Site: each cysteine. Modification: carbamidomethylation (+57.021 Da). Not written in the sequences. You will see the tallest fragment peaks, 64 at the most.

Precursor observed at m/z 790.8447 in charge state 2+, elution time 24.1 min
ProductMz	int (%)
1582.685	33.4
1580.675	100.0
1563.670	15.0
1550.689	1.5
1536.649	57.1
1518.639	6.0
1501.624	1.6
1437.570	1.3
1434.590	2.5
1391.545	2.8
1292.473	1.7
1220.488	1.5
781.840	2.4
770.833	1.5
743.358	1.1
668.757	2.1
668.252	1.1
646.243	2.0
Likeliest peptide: not identified
Measured neutral mass: 1579.675 Da

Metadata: The sample analysed here came from Periconia digitata. The sample: strain: Y3 (CNCM I-4278); material: mycelium. The digest was prepared with trypsin. Spectra from timsTOF Pro.